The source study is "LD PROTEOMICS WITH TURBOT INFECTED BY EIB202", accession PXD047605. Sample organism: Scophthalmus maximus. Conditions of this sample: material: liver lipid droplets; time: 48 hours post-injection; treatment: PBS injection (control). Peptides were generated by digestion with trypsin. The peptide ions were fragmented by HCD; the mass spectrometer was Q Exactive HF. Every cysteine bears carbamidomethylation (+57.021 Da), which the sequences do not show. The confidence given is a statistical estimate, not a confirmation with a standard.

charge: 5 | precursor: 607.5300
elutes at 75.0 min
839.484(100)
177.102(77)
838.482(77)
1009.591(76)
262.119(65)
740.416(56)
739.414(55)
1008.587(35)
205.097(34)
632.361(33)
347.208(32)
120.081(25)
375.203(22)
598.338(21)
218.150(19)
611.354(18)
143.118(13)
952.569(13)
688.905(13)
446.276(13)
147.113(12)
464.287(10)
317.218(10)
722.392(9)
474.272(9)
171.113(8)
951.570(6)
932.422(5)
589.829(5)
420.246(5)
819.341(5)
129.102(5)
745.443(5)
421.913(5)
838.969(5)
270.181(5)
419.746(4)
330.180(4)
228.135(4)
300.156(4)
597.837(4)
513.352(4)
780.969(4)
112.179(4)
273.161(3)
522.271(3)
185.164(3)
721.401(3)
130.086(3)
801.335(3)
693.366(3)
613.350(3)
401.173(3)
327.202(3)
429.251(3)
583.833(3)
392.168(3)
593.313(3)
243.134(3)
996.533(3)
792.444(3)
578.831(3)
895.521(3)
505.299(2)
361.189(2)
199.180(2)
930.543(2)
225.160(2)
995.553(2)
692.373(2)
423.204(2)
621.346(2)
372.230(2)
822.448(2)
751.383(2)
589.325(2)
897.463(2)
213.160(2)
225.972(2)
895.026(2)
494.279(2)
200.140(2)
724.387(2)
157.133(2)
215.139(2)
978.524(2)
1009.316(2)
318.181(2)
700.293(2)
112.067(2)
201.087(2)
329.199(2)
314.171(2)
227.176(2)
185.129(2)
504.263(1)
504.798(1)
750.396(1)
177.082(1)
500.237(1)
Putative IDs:
- KDGN[Deamidated]GSGTTLLEALDAILPPSRPTDKPLR	moderate
What each peak is: 513.352 = y4; 583.833 = y10++; 632.361 = y11++; 421.913 = y11+++; 688.905 = y12++; 745.443 = y13++; 780.969 = y14++; 838.482 = y15++; 895.026 = y16++; 930.543 = y17++; 819.341 = b9; 932.422 = b10; 611.354 = y5-NH3; 700.293 = b8-H2O; 801.335 = b9-H2O; 401.173 = b9-H2O++; 273.161 = a3; 895.521 = y16++ M+1